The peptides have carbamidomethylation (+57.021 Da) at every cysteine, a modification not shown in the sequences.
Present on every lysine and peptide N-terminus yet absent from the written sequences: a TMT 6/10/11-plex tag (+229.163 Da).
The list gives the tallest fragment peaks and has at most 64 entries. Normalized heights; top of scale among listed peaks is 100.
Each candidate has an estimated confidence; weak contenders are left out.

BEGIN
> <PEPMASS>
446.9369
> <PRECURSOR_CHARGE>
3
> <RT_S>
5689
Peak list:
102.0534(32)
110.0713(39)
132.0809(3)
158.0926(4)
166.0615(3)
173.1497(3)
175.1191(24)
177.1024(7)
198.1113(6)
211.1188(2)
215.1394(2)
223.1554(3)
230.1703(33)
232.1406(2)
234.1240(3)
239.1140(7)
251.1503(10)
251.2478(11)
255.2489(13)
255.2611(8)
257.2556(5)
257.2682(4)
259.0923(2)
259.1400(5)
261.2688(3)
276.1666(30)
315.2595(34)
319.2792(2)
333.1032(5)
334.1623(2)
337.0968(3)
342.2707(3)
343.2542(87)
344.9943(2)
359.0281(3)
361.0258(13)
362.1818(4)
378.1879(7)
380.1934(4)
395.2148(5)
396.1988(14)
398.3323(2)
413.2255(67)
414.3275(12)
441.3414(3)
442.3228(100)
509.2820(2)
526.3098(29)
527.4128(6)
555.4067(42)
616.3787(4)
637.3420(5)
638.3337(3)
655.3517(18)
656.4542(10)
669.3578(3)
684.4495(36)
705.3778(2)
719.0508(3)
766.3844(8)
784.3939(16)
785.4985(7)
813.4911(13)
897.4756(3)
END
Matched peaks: y1 +R 175.1191 | y2 +T 276.1666 | y3 +H 413.2255 | y4 +L 526.3098 | y5 +E 655.3517 | y6 +E 784.3939 | y7 +L 897.4756 | b1 +I 343.2542 | b2 +V 442.3228 | b3 +L 555.4067 | b4 +E 684.4495 | b5 +E 813.4911 | y1-NH3 158.0926 | y2-NH3 259.1400 | y3-H2O 395.2148 | y3-NH3 396.1988 | y3-H2O^2+ 198.1113 | y4-NH3 509.2820 | y5-H2O 637.3420 | y6-H2O 766.3844 | a1 315.2595 | a2 414.3275 | a3 527.4128 | a4 656.4542 | a5 785.4985 | int HT-CO 211.1188 | int LH-CO 223.1554 | int HT 239.1140 | int LH 251.1503 | int EE 259.0923 | int ELH-H2O 362.1818 | int ELH 380.1934 | imm. H 110.0713 | whole tag 230.1703
Best hit: IVLEELHTR
Estimated confidence: very strong, 99%
Mods: only the fixed ones; Elemental formula: C57[13C]4H104N15[15N]O17; Theoretical neutral mass: 1337.7870 Da; Mass error: +1.4 ppm; Intensity explained: 81%; Bond coverage: 8 of 8; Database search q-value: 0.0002; Protein's organism: Cyprinodon variegatus; Residues whose order the peaks leave open: none

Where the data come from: The material is from Cyprinodon variegatus. The sample: run type: fraction series; material: liver; sex: male; TMT mix: 5 ethinyl estradiol 100 ng/L pools and 5 solvent control (DMSO) pools; time: 7 days exposure. The proteins were cleaved with trypsin. Instrument: LTQ Orbitrap Elite.